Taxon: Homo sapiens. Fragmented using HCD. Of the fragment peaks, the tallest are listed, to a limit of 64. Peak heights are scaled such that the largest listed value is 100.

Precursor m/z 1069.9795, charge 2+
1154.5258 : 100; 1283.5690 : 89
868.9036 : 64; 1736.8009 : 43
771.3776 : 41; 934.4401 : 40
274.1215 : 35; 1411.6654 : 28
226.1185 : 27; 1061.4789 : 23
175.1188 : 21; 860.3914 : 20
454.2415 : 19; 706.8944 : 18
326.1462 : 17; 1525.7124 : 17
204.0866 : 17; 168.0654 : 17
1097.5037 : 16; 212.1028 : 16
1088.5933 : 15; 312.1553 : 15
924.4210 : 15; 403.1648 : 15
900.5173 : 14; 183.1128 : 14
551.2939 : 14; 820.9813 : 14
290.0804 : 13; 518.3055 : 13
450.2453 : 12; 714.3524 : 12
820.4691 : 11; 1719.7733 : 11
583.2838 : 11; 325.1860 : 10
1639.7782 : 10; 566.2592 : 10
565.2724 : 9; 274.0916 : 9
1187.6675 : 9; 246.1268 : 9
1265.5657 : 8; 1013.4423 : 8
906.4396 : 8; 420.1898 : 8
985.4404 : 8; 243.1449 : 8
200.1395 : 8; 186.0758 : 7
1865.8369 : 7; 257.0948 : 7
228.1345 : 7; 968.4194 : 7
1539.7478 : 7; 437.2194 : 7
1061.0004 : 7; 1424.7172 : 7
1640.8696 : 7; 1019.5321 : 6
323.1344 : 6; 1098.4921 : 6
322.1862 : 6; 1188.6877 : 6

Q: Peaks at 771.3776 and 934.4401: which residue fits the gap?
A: The gap comes to 163.0625. The residue that fits is tyrosine (Y), residue mass 163.0633.

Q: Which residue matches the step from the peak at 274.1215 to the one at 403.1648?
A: Gap 129.0433: glutamate (E), residue mass 129.0426.

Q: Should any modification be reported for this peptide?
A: Yes, specifically carbamidomethylation on C2.

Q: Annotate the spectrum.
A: 175.1188 -> y1, 212.1028 -> int. PN, 243.1449 -> int. NK, 246.1268 -> a2, 274.1215 -> b2, 290.0804 -> int. C[Carbamidomethyl]E, 322.1862 -> y2, 326.1462 -> int. PNN, 403.1648 -> b3, 450.2453 -> y4, 454.2415 -> int. PNNK, 551.2939 -> y5, 583.2838 -> int. PNNKE, 714.3524 -> y6, 771.3776 -> y7, 860.3914 -> y15-NH3++, 868.9036 -> y15++, 924.4210 -> y16-H2O++, 934.4401 -> y8, 968.4194 -> b8-NH3, 985.4404 -> b8, 1013.4423 -> y17++, 1061.4789 -> prec-NH3++, 1097.5037 -> y9, 1154.5258 -> y10, 1265.5657 -> y11-H2O, 1283.5690 -> y11, 1411.6654 -> y12, 1525.7124 -> y13, 1719.7733 -> y15-NH3, 1736.8009 -> y15, 1865.8369 -> y16

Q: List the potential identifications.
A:
* LC[Carbamidomethyl]EPNNKEGYYGYTGAFR (confidence 99%)